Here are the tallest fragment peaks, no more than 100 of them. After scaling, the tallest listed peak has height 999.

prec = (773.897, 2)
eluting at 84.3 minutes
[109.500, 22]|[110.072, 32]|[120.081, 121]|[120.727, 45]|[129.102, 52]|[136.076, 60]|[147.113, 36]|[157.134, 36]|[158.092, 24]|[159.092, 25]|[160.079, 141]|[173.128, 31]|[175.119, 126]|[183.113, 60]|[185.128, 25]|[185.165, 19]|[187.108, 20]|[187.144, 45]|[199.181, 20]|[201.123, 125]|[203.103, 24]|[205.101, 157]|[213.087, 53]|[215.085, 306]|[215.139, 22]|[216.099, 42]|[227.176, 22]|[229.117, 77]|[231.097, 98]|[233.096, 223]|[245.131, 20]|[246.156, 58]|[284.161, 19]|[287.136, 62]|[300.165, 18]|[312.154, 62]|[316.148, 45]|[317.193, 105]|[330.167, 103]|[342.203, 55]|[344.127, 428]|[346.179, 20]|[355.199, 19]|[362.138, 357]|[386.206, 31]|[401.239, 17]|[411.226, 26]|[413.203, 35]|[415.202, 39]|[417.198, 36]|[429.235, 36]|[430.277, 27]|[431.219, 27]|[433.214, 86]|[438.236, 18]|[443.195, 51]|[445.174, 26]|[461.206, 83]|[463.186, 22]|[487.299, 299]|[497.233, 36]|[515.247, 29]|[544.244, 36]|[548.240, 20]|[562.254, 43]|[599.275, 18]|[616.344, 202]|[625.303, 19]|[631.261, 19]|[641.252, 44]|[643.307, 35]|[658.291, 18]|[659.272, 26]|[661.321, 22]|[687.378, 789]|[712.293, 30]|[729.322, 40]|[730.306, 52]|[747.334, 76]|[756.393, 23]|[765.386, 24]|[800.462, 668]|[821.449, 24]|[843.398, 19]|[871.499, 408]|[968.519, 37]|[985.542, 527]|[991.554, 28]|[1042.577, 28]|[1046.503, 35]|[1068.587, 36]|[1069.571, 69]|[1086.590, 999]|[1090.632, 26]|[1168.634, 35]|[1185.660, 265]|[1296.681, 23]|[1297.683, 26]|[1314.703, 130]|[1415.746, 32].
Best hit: MTEVTNAIAEGLAAR
ID confidence: 0.99
Chemical formula: C64H111N19O23S
Intensity explained: 83%
Observed mass: 1545.779 Da
Order not shown by the fragments: none
What each peak is: 1086.590 is y11, 687.378 is y7, 800.462 is y8, 985.542 is y10, 344.127 is b3-H2O, 871.499 is y9, 362.138 is b3, 215.085 is b2-H2O, 487.299 is y5, 1185.660 is y12, 233.096 is b2, 616.344 is y6, 205.101 is a2, 1314.703 is y13, 175.119 is y1, 201.123 is internal-VT, 317.193 is y3, 330.167 is internal-TEV, 231.097 is internal-TE, 433.214 is a4, 461.206 is b4, 229.117 is internal-EV, 747.334 is b7, 1069.571 is y11-NH3, 287.136 is internal-TNA, 312.154 is internal-TEV-H2O, 183.113 is internal-VT-H2O, 246.156 is y2, 213.087 is internal-TE-H2O, 730.306 is b7-NH3, 443.195 is b4-H2O, 562.254 is b5, 216.099 is internal-TN, 729.322 is b7-H2O, 968.519 is y10-NH3, 1068.587 is y11-H2O, 544.244 is b5-H2O, 157.134 is internal-AI-CO, 1168.634 is y12-NH3, 1415.746 is y14, 386.206 is internal-VTNA, 173.128 is internal-VT-CO, 430.277 is y4, 1297.683 is y13-NH3, 659.272 is b6-NH3, 185.128 is internal-AI, 203.103 is internal-TE-CO, 765.386 is p-NH3 2+, 158.092 is y1-NH3, 1296.681 is y13-H2O, 843.398 is b8-NH3, 658.291 is b6-H2O, 300.165 is y3-NH3

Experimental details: Organism of origin: Maribacter sp. MAR_2009_72. Protease used: trypsin. For these measurements the instrument was Q Exactive HF and fragmentation was done by HCD.